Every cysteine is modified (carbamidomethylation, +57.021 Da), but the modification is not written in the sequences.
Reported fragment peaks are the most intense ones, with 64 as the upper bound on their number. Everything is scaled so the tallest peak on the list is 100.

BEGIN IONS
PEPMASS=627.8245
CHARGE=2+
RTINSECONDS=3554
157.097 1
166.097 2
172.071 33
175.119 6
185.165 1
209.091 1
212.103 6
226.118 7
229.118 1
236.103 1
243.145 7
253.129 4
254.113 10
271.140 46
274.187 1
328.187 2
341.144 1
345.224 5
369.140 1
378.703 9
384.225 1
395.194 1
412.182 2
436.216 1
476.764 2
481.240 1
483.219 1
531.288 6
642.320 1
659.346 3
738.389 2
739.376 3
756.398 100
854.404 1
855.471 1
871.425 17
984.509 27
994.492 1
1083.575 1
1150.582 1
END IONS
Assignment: NGVLDPQGEAVR
Estimated probability: 0.99
Error: -1.6 ppm
Bond coverage: 9 of 11
Source protein: Phosphoribosylformylglycinamidine synthase subunit PurS (purS, Q5LS80)
Location: 11-22
Protein's organism: Ruegeria pomeroyi
Neutral mass: 1253.634 Da
Fragment ions: 157.097 [internal GV] | 172.071 [b2] | 175.119 [y1] | 226.118 [internal PQ] | 229.118 [internal LD] | 243.145 [a3] | 253.129 [b3-H2O] | 254.113 [b3-NH3] | 271.140 [b3] | 274.187 [y2] | 328.187 [internal VLD] | 341.144 [internal DPQ] | 345.224 [y3] | 378.703 [y7 2+] | 384.225 [b4] | 412.182 [internal PQGE] | 436.216 [y8 2+] | 481.240 [b5-H2O] | 483.219 [internal PQGEA] | 531.288 [y5] | 642.320 [y6-NH3] | 659.346 [y6] | 738.389 [y7-H2O] | 739.376 [y7-NH3] | 756.398 [y7] | 854.404 [y8-NH3] | 871.425 [y8] | 984.509 [y9] | 1083.575 [y10]

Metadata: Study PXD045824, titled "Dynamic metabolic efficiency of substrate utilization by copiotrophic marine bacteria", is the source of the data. Organisms in this study: Alteromonas macleodii and Ruegeria pomeroyi DSS-3. Sample details: strain: DSS-3; material: cells; medium: acetate. Digestion enzyme: trypsin. Instrument of acquisition: Orbitrap Fusion.